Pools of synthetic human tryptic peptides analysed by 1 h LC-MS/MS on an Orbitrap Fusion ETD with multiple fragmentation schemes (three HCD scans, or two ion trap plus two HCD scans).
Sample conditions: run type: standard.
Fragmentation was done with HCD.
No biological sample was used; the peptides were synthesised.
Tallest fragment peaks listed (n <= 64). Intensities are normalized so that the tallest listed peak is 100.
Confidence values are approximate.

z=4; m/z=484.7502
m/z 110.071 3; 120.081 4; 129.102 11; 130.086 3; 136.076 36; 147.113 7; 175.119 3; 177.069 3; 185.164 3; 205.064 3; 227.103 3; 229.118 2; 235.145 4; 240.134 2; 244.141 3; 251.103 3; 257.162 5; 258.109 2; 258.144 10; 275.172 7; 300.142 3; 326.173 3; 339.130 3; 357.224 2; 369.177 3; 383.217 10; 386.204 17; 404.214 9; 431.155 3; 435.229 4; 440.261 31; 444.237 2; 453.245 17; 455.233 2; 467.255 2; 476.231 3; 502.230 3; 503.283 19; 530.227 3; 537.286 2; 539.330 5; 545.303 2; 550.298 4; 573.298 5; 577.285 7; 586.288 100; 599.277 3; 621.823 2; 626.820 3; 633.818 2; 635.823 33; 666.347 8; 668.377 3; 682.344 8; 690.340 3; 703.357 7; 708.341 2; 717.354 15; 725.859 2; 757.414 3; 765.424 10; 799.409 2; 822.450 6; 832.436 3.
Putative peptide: SRIESPERTDVYVEQK (99%)
Modifications: none
Formula: C82H134N24O30
Precursor mass error: +1.0 ppm
Explained intensity: 66%
Bond coverage: 11 of 15
Neutral mass: 1934.972 Da
Residues the ladder does not order: S1-R2, E7-D10
Peaks accounted for: 129.102 = y1-18, 130.086 = y1-17, 136.076 = imm. Y, 147.113 = y1, 227.103 = PE internal, 229.118 = VE internal, 244.141 = b2, 257.162 = y2-18, 258.109 = EQ internal, 258.144 = y2-17, 275.172 = y2, 357.224 = b3, 386.204 = y3-18, 404.214 = y3, 455.233 = y11(3+), 503.283 = y4, 545.303 = a5, 573.298 = b5, 577.285 = b10-18(2+), 586.288 = b10(2+), 599.277 = PERTD internal, 626.820 = b11-18(2+), 633.818 = y10(2+), 635.823 = b11(2+), 666.347 = y5, 682.344 = y11(2+), 708.341 = b12-18(2+), 717.354 = b12(2+), 725.859 = y12(2+)